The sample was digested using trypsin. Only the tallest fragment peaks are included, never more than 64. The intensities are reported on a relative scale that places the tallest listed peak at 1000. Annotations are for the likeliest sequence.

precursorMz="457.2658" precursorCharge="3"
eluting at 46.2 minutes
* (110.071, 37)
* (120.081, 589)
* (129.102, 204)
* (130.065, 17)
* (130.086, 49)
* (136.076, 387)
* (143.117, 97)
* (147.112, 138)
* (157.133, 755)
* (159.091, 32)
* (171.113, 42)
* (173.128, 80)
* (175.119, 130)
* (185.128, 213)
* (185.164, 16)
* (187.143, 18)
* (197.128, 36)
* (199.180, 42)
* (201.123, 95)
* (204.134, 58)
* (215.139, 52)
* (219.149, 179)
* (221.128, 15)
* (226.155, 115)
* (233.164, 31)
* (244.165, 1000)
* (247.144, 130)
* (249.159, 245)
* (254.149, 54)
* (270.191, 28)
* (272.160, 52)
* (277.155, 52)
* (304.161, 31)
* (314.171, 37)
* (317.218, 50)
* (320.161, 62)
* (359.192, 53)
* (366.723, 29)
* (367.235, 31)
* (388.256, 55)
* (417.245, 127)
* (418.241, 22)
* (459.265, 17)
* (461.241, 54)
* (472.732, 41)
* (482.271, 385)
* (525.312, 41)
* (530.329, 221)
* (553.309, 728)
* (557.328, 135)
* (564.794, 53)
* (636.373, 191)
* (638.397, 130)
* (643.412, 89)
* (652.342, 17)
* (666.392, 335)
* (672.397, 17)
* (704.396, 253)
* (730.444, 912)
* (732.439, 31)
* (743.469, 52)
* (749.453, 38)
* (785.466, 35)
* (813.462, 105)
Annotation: 120.081 (Imm-F); 129.102 (y1-H2O); 130.086 (y1-NH3); 147.112 (y1); 157.133 (int. AI-CO); 175.119 (b3-H2O++); 185.128 (int. AI); 219.149 (int. FV-CO); 226.155 (y2-H2O); 244.165 (y2); 247.144 (int. FV); 270.191 (b2); 277.155 (b5++); 314.171 (int. VVD); 359.192 (y3); 461.241 (int. FVVD); 482.271 (b4); 525.312 (a5); 553.309 (b5); 557.328 (y5); 638.397 (a6); 666.392 (b6); 704.396 (y6); 785.466 (a7); 813.462 (b7)
Putative peptide: RIPDAIFVVDPK, probability 99%
Modified residues: none
Chemical formula: C64H104N16O17
Calculated mass: 1368.7765 Da
Intensity explained: 63%
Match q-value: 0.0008
Order not fixed by the main ion series: R1-I2, P3-D4